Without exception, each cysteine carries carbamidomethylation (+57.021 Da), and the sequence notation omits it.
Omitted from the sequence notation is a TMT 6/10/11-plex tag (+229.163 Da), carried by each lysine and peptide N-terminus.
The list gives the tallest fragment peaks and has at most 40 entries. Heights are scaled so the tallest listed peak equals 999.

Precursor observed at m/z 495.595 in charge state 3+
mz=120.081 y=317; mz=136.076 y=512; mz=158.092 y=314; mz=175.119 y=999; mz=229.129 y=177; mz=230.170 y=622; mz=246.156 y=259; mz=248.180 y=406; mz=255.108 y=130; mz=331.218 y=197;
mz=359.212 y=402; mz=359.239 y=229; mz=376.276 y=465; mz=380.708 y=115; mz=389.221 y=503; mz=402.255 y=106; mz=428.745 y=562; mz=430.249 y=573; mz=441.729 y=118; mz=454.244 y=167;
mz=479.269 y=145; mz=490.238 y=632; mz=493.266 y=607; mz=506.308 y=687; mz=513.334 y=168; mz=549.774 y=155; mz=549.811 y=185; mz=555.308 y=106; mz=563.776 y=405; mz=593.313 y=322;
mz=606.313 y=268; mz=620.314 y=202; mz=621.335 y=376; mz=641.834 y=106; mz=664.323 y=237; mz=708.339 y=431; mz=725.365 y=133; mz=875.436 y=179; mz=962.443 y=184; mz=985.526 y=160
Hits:
- EAYDRDFLAR	confident, 99%
PTMs: only the fixed ones; Elemental formula: C63[13C]4H102N17[15N]O20; Monoisotopic mass: 1483.7622 Da; Bonds covered: 9 of 9; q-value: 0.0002; Protein match: Alpha-1,3-mannosyl-glycoprotein 2-beta-N-acetylglucosaminyltransferase (MGAT1, P26572); Protein positions: 352-361; Species: Homo sapiens
Peak identities: 120.081 (immonium F), 136.076 (immonium Y), 158.092 (y(1)-NH3), 175.119 (y(1)), 229.129 (y(2)-NH3), 230.170 (tag ion), 246.156 (y(2)), 331.218 (a(1)), 359.212 (b(1)), 359.239 (y(3)), 380.708 (y(6)-NH3++), 389.221 (y(6)++), 402.255 (a(2)), 430.249 (b(2)), 490.238 (b(6)++), 506.308 (y(4)), 563.776 (b(7)++), 593.313 (b(3)), 620.314 (b(8)++), 621.335 (y(5)), 708.339 (b(4)), 875.436 (y(7)-NH3), 962.443 (b(6)-NH3)

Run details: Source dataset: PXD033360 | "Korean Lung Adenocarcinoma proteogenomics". The sample was taken from Homo sapiens. Experimental condition: material: lung tissue; clinical group: never-smoker lung adenocarcinoma without EGFR or ALK alteration; extract: tryptic peptides, high-pH reversed-phase fraction, global proteome; fraction: 21. Enzymatic digestion was performed using trypsin. Fragmentation by HCD; spectra measured on Q Exactive.